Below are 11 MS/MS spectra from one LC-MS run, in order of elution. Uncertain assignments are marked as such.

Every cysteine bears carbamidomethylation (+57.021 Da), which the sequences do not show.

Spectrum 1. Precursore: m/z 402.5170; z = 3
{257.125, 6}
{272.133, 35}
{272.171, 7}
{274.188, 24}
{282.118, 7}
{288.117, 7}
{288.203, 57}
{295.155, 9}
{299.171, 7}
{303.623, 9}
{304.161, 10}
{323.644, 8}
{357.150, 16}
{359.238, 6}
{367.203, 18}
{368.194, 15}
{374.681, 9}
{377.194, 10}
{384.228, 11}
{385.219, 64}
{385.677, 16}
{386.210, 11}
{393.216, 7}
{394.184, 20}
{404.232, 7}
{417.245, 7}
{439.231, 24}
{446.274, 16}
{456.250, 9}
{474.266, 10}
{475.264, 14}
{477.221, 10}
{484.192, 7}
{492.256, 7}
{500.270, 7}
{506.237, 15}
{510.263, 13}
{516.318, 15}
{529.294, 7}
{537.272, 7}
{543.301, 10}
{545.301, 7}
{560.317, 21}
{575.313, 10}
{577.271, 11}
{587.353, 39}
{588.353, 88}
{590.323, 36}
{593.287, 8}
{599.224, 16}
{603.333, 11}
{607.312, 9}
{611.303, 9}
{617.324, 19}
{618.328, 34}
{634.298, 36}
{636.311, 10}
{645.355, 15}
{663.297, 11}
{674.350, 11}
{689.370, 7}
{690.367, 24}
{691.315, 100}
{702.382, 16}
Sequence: GHSMADPATYR (90%)
Formula: C50H76N16O17S | Explained intensity: 10% | Bonds covered: 6 of 10 | Protein match: Pyruvate dehydrogenase E1 component subunit alpha (pdhA, A0AAE6FZ56) | Protein positions: 260-270 | Measured neutral mass: 1204.529 Da
Peak labels:
- 439.23: y3
- 599.22: b6
- 506.24: y9^2
- 510.26: y4
- 304.16: y5^2
- 607.31: y5
- 295.16: y5-18^2
- 282.12: b3
- 492.26: y4-18
- 484.19: b5

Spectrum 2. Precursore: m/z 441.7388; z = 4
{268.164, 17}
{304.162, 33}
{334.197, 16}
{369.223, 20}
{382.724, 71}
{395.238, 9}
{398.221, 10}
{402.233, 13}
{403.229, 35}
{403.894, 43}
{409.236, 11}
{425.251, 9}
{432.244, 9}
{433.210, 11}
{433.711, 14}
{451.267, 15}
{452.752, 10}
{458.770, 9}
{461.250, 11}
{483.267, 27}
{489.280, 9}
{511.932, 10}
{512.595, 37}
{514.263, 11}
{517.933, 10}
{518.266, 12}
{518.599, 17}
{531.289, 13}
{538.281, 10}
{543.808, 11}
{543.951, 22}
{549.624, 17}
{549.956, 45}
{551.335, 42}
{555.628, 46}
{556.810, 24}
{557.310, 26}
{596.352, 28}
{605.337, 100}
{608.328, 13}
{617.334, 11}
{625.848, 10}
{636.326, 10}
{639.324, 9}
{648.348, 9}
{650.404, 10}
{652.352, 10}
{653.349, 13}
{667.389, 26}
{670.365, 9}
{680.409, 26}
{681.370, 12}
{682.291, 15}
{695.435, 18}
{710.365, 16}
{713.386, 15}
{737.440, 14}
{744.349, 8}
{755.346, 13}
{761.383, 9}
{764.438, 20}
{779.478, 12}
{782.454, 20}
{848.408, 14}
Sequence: VLRPELAHSTEQVER (99%)
Formula: C75H126N24O25 | Explained intensity: 23% | Bonds covered: 8 of 14 | Measured neutral mass: 1762.926 Da
Peak labels:
- 555.63: y14^3
- 403.23: y3
- 304.16: y2
- 518.60: y13^3 2nd isotope
- 848.41: y7
- 531.29: y4
- 608.33: b11-18^2
- 681.37: b12^2
- 779.48: b7
- 518.27: y13^3 isotope
- 617.33: b11^2
- 514.26: y4-17
- 543.81: b10-18^2
- 517.93: y13^3
- 761.38: y6
- 458.77: b8^2
- 744.35: y6-17
Likely also present: VSVINPPR [z=2] - y3 369.22, y4 483.27, y5 596.35, y7 782.45

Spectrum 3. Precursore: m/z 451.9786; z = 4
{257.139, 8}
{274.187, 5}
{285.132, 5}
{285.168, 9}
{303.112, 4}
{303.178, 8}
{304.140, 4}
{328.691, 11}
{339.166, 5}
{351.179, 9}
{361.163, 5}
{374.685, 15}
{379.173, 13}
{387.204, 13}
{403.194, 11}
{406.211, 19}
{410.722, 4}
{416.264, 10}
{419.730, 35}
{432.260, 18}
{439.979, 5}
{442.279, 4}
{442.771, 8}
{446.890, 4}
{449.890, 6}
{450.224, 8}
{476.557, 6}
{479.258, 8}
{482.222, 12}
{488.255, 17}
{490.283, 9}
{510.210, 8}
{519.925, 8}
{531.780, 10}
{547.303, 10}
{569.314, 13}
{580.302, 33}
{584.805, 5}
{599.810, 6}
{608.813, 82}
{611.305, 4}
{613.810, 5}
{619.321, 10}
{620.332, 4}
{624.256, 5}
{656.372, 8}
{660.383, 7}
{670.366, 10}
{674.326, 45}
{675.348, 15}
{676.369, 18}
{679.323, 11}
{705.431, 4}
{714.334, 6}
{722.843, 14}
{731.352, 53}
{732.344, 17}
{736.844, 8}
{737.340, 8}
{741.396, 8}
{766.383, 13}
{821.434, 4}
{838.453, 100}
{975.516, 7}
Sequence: MVINMGPSHPATHGTVR (99%)
Formula: C76H125N25O22S2 | Explained intensity: 63% | Bonds covered: 12 of 16 | Protein match: NADH-quinone oxidoreductase subunit D (nuoD, Q1D8S7) | Protein positions: 32-48 | Measured neutral mass: 1803.885 Da
Peak labels:
- 838.45: y8
- 608.81: y12^2
- 731.35: y14^2
- 674.33: y13^2
- 419.73: y8^2
- 580.30: y11^2
- 406.21: y12^3
- 432.26: y4
- 488.26: y9^2
- 722.84: y14-17^2
- 569.31: y5
- 387.20: y11^3
- 379.17: int. GPSH
- 531.78: y10^2
- 670.37: y6
- 450.22: y13^3 isotope
- 741.40: y7
- 479.26: y9-18^2
- 975.52: y9
- 599.81: y12-18^2
- 449.89: y13^3
- 274.19: y2
- 821.43: y8-17
- 303.11: int. NMG
- 410.72: y8-18^2

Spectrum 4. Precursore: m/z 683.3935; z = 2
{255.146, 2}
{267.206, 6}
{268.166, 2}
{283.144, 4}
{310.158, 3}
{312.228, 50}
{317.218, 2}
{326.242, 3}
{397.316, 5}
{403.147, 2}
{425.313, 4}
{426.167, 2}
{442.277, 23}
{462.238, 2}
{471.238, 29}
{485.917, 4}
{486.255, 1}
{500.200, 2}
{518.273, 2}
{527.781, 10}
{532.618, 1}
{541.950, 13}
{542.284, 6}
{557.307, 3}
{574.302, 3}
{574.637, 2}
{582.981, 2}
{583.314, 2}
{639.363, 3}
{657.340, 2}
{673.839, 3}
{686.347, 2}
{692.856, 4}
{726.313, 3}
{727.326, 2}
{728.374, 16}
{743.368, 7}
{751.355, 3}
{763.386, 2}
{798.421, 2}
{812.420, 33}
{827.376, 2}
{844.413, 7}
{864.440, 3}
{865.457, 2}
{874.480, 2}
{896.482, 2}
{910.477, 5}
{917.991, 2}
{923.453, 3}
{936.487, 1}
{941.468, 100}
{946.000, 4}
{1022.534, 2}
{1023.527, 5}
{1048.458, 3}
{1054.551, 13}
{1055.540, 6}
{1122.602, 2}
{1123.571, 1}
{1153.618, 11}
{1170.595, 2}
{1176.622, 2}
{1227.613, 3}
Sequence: LVVLPTGEDPVAR (99%)
Formula: C61H104N16O19 | Explained intensity: 60% | Bonds covered: 8 of 12 | Measured neutral mass: 1364.772 Da
Peak labels:
- 941.47: y9
- 312.23: b3
- 471.24: y9^2
- 442.28: y4
- 1054.55: y10
- 1153.62: y11
- 527.78: y10^2
- 844.41: y8
- 743.37: y7
- 397.32: a4
- 425.31: b4
- 923.45: y9-18
- 557.31: y5
- 268.17: int. PVA
- 500.20: int. PTGED
- 403.15: int. TGED
- 686.35: y6

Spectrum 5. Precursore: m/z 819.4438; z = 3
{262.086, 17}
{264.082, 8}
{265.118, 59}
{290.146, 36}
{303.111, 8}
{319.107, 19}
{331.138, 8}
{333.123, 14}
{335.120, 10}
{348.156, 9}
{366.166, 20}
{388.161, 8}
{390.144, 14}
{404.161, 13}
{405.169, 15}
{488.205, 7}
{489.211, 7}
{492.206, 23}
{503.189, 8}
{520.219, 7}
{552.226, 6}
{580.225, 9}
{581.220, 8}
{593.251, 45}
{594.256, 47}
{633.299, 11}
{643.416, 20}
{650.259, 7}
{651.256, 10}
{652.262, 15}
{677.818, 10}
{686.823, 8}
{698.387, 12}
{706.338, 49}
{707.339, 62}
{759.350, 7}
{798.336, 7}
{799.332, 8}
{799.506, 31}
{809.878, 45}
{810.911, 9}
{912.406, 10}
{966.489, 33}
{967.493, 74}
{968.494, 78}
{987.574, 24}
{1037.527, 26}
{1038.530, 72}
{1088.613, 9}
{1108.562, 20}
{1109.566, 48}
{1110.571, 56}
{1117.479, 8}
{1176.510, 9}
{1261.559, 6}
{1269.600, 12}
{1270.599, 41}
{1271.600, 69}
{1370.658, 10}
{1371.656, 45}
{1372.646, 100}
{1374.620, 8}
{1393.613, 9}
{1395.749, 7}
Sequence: LKPGGTIVENTSGNTGMGVALAAAVK (60%)
Measured neutral mass: 2455.310 Da
Peak labels:
- 799.51: y9
- 987.57: y11
- 643.42: y7
- 1088.61: y12

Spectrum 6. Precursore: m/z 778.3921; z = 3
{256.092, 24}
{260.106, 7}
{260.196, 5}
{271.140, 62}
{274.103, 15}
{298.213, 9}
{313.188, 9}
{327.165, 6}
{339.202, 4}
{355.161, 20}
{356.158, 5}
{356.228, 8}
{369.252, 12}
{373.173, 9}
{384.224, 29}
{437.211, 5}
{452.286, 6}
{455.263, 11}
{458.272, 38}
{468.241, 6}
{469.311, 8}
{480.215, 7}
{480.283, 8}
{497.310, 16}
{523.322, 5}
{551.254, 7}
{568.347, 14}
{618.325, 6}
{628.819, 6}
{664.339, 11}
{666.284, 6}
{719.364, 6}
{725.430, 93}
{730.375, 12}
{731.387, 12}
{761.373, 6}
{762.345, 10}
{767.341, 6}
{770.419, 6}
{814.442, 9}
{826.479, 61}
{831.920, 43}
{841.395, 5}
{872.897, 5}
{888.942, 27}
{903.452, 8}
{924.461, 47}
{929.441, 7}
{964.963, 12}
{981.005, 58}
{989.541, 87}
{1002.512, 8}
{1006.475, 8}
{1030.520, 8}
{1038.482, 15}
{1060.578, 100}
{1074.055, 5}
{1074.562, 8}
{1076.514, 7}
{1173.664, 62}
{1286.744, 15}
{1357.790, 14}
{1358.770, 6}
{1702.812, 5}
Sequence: DASVLANPQSEEERELYAAIK (90%)
Formula: C100H161N27O37 | Explained intensity: 23% | Bonds covered: 8 of 20 | Protein match: Adenosylhomocysteinase (ahcY, Q1CY84) | Protein positions: 158-178 | Measured neutral mass: 2332.154 Da
Peak labels:
- 981.01: y17^2
- 924.46: y16^2
- 831.92: y14^2
- 888.94: y15^2
- 256.09: b3-18
- 355.16: b4-18
- 274.10: b3
- 373.17: b4
- 1074.56: y19^2 isotope
- 719.36: y12^2
- 468.24: b5-18
- 1074.06: y19^2
- 260.20: y2
Likely also present: AQALLAYTPGIPVSR [z=2] - b3 271.14, b4 384.22, y4 458.27, b5 497.31, b6 568.35, y7 725.43, y8 826.48, y9 989.54, y10 1060.58, y11 1173.66, y12 1286.74, y13 1357.79

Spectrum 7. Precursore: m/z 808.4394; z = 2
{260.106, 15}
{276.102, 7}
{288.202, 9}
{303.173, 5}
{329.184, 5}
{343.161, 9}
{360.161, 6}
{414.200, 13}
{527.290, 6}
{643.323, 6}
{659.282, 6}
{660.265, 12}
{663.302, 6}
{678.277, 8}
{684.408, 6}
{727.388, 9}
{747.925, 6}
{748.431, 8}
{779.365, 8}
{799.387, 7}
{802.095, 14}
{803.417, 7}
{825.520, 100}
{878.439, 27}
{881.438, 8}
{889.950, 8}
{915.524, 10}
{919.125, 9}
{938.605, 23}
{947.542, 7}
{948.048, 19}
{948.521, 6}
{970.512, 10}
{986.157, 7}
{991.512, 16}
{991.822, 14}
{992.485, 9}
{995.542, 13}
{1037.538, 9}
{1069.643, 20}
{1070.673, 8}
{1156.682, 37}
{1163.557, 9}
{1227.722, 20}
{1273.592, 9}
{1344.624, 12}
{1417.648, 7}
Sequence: TSAEASMIPVVLEIR (90%)
Formula: C70H122N18O23S | Explained intensity: 38% | Bonds covered: 6 of 14 | Protein match: Cell filamentation protein Fic (BHS09_14400, A0A4Y6D5P7) | Protein positions: 65-79 | Measured neutral mass: 1614.864 Da
Peak labels:
- 825.52: y7
- 1156.68: y10
- 938.61: y8
- 1069.64: y9
- 1227.72: y11
- 660.27: b7-18
- 288.20: y2
- 678.28: b7

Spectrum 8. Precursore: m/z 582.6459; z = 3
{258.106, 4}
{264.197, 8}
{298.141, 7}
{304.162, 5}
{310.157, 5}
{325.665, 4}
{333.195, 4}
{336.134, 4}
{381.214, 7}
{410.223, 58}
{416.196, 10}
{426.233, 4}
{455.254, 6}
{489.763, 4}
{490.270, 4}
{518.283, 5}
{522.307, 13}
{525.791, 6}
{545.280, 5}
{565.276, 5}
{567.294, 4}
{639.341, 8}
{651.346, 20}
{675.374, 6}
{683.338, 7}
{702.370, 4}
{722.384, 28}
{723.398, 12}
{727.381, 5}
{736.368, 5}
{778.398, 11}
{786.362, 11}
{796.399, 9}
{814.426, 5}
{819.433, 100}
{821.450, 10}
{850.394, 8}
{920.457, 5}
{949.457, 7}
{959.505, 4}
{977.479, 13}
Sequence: TQWPTLSLPAETFVR (90%)
Formula: C81H124N20O23 | Explained intensity: 57% | Bonds covered: 6 of 14 | Protein match: DNA-binding regulatory protein (MXAN_1709, Q1DBL3) | Protein positions: 45-59 | Measured neutral mass: 1744.916 Da
Peak labels:
- 819.43: y7
- 410.22: y7^2
- 722.38: y6
- 651.35: y5
- 522.31: y4
- 416.20: b3
- 796.40: b7-18
- 298.14: int. PAE
- 814.43: y14-17^2
- 727.38: b6

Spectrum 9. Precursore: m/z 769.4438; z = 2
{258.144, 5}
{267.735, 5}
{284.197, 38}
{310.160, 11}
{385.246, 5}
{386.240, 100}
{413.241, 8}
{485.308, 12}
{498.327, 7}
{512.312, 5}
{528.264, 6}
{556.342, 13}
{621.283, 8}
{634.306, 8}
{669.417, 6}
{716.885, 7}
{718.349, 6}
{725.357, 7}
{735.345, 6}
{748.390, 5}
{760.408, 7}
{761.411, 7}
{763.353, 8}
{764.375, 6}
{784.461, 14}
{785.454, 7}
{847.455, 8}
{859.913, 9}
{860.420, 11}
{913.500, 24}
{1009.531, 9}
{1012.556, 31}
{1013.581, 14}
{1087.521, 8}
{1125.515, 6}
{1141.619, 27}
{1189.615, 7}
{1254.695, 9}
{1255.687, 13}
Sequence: GILLEVEDLAVPAAK (99%)
Formula: C70H120N16O22 | Explained intensity: 55% | Bonds covered: 9 of 14 | Protein match: Signal peptide peptidase SppA (sppA, Q1D5T3) | Protein positions: 103-117 | Measured neutral mass: 1536.873 Da
Peak labels:
- 386.24: y4
- 284.20: b3
- 1012.56: y10
- 1141.62: y11
- 913.50: y9
- 784.46: y8
- 556.34: y6
- 485.31: y5
- 1254.70: y12
- 669.42: y7

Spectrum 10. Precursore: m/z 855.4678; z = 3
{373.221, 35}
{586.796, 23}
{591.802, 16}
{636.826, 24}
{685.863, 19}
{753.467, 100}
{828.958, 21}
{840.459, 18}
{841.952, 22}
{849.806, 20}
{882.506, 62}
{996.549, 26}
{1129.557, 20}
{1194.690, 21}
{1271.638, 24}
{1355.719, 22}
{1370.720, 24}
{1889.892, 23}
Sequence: ALGLRDDVSSWAVAQLEPLAVPTR (90%)
Formula: C114H186N32O35 | Explained intensity: 69% | Bonds covered: 6 of 23 | Measured neutral mass: 2563.382 Da
Peak labels:
- 753.47: y7
- 882.51: y8
- 373.22: y3
- 1271.64: b12
- 1370.72: b13
- 841.95: b16^2
- 1194.69: y11
- 849.81: parent-17^3
- 685.86: b13^2
- 840.46: b8
- 591.80: b11-18^2

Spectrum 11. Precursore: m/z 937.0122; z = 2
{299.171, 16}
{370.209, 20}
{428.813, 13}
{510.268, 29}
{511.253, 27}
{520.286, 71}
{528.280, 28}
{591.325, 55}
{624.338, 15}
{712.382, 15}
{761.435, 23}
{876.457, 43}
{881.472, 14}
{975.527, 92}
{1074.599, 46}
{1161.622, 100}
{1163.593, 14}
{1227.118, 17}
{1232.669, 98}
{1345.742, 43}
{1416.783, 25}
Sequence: ALNASALASVVDAVAPTFR (99%)
Formula: C83H137N23O26 | Explained intensity: 93% | Bonds covered: 12 of 18 | Protein match: Matrix-associated zinc metalloprotease FibA (fibA, Q8VQC8) | Protein positions: 77-95 | Measured neutral mass: 1872.010 Da
Peak labels:
- 1161.62: y11
- 1232.67: y12
- 975.53: y9
- 520.29: y4
- 591.33: y5
- 1074.60: y10
- 1345.74: y13
- 876.46: y8
- 510.27: b6-18
- 528.28: b6
- 511.25: b6-17
- 1416.78: y14
- 761.44: y7
- 370.21: b4
- 299.17: b3
- 624.34: b7-17
- 881.47: b10-17

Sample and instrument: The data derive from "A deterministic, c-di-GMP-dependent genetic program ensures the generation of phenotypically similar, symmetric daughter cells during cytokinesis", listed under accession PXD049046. The analysed material came from Myxococcus xanthus. Conditions of this sample: material: cells; treatment: biotin 100 µM and cephalexin 35 µg/ml; time: 4 h; medium: 1% CTT liquid medium; extract: streptavidin enrichment of biotinylated proteins, on-bead tryptic digest. Cleavage enzyme: trypsin. Spectra from Orbitrap Exploris 480, fragmentation method HCD.